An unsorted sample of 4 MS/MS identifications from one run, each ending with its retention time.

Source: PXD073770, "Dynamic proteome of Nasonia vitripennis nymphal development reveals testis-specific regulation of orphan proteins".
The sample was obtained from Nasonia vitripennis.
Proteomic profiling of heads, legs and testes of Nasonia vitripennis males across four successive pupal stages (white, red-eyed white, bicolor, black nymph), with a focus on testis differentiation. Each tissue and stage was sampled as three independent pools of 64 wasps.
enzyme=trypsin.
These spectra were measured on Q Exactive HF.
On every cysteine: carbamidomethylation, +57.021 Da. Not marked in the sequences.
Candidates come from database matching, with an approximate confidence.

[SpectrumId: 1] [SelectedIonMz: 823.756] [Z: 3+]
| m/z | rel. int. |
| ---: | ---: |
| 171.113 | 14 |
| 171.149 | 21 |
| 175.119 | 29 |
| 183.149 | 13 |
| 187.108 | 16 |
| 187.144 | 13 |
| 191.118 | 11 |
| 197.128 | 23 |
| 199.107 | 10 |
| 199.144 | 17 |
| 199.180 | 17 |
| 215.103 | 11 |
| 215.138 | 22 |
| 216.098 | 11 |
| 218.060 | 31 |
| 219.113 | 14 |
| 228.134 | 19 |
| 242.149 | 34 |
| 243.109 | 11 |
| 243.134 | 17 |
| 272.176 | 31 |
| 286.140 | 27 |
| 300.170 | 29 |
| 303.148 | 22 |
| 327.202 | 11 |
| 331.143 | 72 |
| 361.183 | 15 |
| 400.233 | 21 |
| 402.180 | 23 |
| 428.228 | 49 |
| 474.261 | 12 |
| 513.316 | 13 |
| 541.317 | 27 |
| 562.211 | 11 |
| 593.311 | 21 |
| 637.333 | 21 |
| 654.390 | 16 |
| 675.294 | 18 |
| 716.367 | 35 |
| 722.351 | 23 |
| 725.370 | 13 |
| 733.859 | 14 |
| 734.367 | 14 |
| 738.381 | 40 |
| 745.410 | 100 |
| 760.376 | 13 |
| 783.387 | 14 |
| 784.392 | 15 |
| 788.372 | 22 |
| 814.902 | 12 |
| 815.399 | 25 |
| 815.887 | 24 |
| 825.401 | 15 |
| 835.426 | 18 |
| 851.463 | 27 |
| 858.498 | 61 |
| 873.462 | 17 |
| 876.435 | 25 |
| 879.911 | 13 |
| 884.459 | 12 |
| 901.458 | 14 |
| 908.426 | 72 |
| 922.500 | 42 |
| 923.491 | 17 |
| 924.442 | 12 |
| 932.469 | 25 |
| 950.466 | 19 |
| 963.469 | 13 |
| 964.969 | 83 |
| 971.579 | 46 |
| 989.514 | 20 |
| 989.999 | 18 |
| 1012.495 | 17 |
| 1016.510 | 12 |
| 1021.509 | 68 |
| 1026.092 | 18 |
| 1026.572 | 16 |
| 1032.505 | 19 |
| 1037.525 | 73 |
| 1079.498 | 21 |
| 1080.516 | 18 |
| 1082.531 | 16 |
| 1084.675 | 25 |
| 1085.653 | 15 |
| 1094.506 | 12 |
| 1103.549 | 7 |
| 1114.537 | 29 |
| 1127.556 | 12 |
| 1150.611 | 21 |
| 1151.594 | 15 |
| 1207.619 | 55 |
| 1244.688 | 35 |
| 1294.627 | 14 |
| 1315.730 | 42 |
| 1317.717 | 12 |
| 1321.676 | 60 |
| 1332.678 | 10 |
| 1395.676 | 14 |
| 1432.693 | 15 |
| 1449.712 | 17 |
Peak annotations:
175.119,y1 +R
593.311,y5
722.351,y6 +E
835.426,y7 +I
950.466,y8 +D
1079.498,y9 +E
1207.619,y10 +K
1294.627,y11 +S
1395.676,y12 +T
733.859,y13++ +A
815.399,y14++ +Y
879.911,y15++ +E
908.426,y16++ +G
964.969,y17++ +L
1021.509,y18++ +I
1114.537,y19++ +W
242.149,b3 +GAL
428.228,b4 +W
541.317,b5 +I
654.390,b6 +L
932.469,y8-H2O
1449.712,y13-NH3
989.514,y18-CH4SO++
1012.495,y18-H2O++
1103.549,b20-H2O++
400.233,a4
513.316,a5
734.367,y13++ iso1
Rank 1: GALWILGEYATSKEDIETVM(ox)AR [90%]
Recorded at 80.6 min

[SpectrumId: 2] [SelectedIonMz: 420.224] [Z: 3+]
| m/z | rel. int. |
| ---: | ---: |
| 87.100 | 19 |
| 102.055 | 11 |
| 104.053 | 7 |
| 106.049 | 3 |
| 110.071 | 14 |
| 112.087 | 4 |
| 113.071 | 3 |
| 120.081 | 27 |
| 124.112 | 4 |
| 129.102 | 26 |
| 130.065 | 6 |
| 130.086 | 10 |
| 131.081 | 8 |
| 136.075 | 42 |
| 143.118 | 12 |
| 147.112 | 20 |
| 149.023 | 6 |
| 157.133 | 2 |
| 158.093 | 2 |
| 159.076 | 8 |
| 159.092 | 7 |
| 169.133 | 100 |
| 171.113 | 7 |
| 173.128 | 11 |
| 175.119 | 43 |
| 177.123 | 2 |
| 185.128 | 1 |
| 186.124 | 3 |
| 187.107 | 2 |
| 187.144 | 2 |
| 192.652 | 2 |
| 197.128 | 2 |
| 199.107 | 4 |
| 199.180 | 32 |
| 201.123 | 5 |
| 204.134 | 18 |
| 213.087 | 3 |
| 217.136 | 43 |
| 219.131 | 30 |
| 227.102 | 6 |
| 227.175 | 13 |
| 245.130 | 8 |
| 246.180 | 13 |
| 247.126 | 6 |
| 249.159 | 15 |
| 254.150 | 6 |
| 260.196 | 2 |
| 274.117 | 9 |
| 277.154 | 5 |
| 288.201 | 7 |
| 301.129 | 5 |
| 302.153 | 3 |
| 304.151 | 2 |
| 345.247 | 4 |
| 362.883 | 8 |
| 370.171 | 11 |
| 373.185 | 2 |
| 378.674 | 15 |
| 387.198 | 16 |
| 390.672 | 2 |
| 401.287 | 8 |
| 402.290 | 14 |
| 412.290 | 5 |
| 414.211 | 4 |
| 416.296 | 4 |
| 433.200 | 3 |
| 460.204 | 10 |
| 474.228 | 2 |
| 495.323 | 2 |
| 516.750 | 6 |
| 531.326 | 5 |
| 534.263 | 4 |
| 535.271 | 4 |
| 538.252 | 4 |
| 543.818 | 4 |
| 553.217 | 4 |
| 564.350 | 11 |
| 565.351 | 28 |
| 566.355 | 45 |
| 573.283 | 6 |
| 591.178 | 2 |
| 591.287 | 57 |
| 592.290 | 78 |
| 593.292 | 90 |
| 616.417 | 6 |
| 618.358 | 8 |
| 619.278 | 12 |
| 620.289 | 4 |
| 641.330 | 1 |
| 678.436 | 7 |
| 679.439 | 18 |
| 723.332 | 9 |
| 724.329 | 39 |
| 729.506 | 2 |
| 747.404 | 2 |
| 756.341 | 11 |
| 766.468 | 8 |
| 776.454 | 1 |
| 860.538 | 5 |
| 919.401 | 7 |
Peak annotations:
147.112,y1 +K
204.134,y2 +G
433.200,y4 +ND
619.278,y5 +W
756.341,y6 +H
378.674,y6++
919.401,y7 +Y
460.204,y7++
516.750,y8++ +L
573.283,y9++ +L
227.175,b2 +IL
129.102,y1-H2O
130.086,y1-NH3
186.124,y2-H2O
187.107,y2-NH3
199.180,a2
110.071,immonium H
136.075,immonium Y
159.092,immonium W
Rank 1: ILLYHWNDGK [99%]
Another precursor seems to contribute: KLGITESWVVK, 3+, precursor 420.58. Ions: y2 246.180, y3 345.247, b4 412.290, y4 531.326, y5 618.358, y6 747.404
Recorded at 51.9 min

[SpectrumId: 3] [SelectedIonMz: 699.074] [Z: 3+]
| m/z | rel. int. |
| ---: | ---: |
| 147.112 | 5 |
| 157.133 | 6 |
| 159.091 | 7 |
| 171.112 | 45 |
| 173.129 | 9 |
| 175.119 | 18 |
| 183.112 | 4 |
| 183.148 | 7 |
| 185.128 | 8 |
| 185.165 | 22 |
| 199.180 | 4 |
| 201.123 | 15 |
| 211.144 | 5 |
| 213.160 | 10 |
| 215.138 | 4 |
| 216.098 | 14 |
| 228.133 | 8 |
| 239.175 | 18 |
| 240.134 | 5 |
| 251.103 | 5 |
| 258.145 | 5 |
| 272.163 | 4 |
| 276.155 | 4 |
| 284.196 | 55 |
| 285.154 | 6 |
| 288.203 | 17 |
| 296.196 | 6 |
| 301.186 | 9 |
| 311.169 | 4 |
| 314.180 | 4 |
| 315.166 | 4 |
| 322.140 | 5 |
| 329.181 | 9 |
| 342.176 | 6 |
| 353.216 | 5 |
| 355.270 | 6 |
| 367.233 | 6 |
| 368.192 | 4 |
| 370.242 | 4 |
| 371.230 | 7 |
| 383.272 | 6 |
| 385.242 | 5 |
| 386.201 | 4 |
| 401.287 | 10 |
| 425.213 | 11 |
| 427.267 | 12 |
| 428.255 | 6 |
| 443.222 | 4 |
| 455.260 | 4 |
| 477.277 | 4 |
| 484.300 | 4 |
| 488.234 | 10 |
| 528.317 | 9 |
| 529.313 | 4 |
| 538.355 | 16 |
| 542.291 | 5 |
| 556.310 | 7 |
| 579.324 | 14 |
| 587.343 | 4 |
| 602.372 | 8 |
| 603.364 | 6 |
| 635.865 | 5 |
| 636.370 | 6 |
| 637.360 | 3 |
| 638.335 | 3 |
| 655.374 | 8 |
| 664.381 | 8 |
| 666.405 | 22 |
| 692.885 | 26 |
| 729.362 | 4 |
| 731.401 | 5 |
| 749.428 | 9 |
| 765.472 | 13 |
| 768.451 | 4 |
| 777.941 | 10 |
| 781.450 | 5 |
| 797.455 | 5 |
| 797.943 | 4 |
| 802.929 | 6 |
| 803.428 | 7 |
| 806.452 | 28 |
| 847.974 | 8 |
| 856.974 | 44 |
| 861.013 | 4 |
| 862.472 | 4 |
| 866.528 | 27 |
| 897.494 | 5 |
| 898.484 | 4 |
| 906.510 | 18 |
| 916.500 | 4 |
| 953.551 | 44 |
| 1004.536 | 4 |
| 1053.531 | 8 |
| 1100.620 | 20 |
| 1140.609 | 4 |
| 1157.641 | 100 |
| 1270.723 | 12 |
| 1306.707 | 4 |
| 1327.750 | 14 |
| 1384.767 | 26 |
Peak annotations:
175.119,y1 +R
288.203,y2 +L
401.287,y3 +L
666.405,y5 +QH
765.472,y6 +V
866.528,y7 +T
953.551,y8 +S
477.277,y8++
1100.620,y9 +F
1157.641,y10 +G
579.324,y10++
1270.723,y11 +I
635.865,y11++
1327.750,y12 +G
664.381,y12++
1384.767,y13 +G
692.885,y13++
749.428,y14++ +L
777.941,y15++ +G
806.452,y16++ +G
856.974,y17++ +T
906.510,y18++ +V
171.112,b2 +VA
284.196,b3 +I
847.974,b18++
1140.609,y10-NH3
655.374,y12-H2O++
797.943,y16-NH3++
897.494,y18-H2O++
157.133,AI-CO internal
173.129,VT-CO internal
183.112,VT-H2O internal
185.128,AI internal
185.165,IV-CO internal
201.123,VT internal
213.160,IV internal
216.098,TGG internal
228.133,VQ internal
240.134,VTG-H2O internal
258.145,VTG internal
285.154,GGLG internal
311.169,TVQ-H2O internal
315.166,VTGG internal
329.181,TVQ internal
371.230,IVTG internal
385.242,AIVT internal
636.370,y11++ iso1
Rank 1: VAIVTGGLGGIGFSTVQHLLR [99%]
Recorded at 82.9 min

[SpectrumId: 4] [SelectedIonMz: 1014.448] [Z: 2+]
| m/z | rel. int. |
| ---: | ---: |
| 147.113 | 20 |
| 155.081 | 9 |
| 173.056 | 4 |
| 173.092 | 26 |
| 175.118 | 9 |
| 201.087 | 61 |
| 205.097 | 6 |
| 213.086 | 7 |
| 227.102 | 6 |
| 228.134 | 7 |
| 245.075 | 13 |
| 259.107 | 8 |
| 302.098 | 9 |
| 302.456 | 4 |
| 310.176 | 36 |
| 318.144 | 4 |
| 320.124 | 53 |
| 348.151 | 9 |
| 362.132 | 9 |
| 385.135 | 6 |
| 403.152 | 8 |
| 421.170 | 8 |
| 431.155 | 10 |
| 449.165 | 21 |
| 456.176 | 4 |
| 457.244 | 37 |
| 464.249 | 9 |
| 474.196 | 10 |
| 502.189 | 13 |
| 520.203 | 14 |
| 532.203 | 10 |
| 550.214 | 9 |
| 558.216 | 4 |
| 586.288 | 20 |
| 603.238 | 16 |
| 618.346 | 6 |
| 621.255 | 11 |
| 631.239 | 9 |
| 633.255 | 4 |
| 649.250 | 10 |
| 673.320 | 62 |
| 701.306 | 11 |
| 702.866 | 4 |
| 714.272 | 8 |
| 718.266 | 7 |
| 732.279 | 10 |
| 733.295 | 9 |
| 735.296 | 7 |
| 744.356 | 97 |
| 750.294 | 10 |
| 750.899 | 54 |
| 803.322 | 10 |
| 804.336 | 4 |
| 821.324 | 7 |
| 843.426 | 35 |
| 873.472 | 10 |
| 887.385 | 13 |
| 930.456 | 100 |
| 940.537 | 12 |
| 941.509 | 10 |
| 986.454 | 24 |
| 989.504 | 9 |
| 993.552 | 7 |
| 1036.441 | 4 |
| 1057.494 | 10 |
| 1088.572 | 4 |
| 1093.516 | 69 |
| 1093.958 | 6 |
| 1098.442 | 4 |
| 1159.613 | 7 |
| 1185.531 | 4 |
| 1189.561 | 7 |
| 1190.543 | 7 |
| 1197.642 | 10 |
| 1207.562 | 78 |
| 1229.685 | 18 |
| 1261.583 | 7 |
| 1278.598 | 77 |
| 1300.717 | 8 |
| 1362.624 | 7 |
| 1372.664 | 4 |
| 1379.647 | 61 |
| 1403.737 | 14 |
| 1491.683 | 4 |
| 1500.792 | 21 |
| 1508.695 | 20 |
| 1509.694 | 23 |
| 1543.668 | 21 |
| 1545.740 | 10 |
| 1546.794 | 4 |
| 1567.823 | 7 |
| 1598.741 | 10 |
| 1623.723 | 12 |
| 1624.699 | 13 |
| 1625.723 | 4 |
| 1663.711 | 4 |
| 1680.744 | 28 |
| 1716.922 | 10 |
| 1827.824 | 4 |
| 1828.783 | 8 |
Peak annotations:
147.113,y1 +K
310.176,y2 +Y
457.244,y3 +F
586.288,y4 +E
673.320,y5 +S
744.356,y6 +A
843.426,y7 +V
930.456,y8 +S
1093.516,y9 +Y
1207.562,y10 +N
1278.598,y11 +A
1379.647,y12 +T
1508.695,y13 +E
1623.723,y14 +D
1680.744,y15 +G
201.087,b2 +AE
348.151,b3 +F
520.203,b5 +GD
649.250,b6 +E
750.294,b7 +T
821.324,b8 +A
1098.442,b10 +NY
1189.561,y10-H2O
1190.543,y10-NH3
1261.583,y11-NH3
1362.624,y12-NH3
1663.711,y15-NH3
502.189,b5-H2O
631.239,b6-H2O
732.279,b7-H2O
803.322,b8-H2O
173.092,a2
621.255,a6
173.056,GD internal
205.097,FG internal
245.075,DE internal
302.098,GDE internal
320.124,FGD internal
449.165,EFGD internal
1509.694,y13 iso1
Rank 1: AEFGDETANYSVASEFYK [99%]
Recorded at 72.0 min